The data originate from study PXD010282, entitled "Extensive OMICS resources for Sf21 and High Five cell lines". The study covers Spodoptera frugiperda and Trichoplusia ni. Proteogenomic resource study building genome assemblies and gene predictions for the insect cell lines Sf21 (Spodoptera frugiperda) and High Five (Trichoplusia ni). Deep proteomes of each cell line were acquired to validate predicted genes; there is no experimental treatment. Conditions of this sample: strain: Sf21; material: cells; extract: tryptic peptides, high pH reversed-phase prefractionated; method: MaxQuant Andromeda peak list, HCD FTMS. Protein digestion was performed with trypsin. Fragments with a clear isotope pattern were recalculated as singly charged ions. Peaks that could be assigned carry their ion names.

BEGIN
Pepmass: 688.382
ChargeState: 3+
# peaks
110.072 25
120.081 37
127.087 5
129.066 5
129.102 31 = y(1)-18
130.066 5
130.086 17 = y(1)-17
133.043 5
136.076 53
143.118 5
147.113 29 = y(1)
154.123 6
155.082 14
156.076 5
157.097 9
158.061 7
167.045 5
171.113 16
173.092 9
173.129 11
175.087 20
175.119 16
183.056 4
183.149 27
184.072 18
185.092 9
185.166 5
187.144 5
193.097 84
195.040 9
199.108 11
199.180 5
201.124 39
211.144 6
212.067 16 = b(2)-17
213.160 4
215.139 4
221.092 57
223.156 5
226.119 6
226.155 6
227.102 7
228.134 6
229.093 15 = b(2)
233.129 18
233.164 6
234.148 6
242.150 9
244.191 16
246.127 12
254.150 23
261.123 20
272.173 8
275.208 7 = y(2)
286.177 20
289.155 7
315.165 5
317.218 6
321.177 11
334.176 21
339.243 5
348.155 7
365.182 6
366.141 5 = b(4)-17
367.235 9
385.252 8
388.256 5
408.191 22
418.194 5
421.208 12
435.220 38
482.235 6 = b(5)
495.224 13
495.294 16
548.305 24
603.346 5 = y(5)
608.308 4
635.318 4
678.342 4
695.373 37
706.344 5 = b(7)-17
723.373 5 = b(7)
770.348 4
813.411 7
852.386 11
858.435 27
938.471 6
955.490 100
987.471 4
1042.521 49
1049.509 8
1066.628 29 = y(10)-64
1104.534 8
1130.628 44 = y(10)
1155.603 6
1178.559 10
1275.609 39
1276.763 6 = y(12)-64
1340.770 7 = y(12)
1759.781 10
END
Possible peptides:
1) NNPGVIQPIPGM[+15.9949]LINVDKK, 0.90
Modifications: oxidation on M12
Formula: C91H155N25O27S
Intensity explained: 15%
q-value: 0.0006
Measured neutral mass: 2062.124 Da